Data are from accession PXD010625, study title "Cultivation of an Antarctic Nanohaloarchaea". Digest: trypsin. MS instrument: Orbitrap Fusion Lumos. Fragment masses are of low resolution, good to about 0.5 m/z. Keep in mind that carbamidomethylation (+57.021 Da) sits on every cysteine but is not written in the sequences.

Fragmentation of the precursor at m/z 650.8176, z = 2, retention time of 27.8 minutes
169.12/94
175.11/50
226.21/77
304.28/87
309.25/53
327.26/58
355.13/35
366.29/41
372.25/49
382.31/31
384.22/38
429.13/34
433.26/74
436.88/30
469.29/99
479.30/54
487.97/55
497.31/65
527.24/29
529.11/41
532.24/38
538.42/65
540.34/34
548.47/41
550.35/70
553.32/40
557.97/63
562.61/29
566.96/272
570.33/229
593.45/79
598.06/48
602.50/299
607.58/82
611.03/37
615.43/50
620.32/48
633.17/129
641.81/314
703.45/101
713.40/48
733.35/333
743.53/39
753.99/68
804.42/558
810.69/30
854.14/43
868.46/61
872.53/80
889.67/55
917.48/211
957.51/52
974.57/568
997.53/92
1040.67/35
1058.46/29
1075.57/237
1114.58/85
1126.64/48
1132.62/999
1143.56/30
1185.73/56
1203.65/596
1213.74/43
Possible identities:
- PAGTGLAYHEER [very high, 99%]
Chemical formula: C56H85N17O19
Monoisotopic mass: 1299.6208 Da
Intensity explained: 82%
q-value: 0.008
Observed mass: 1299.621 Da
Cleavage: one end was not made by the enzyme
Order taken from the database: none
Annotation: 1132.62 (y10), 1203.65 (y11), 974.57 (y8), 804.42 (y6), 733.35 (y5), 641.81 (prec-18^2), 602.50 (y11^2), 566.96 (y10^2), 1075.57 (y9), 570.33 (y4), 917.48 (y7), 703.45 (a8), 469.29 (a6), 169.12 (b2), 997.53 (b10), 304.28 (y2), 1114.58 (y10-18), 226.21 (b3), 433.26 (y3), 550.35 (b7-18), 497.31 (b6), 538.42 (y9^2), 868.46 (b9), 327.26 (b4), 487.97 (y8^2), 479.30 (b6-18), 309.25 (b4-18), 957.51 (y8-17), 175.11 (y1), 1126.64 (b11), 713.40 (b8-18), 366.29 (b5-18), 553.32 (y4-17), 384.22 (b5), 540.34 (a7), 1058.46 (y9-17)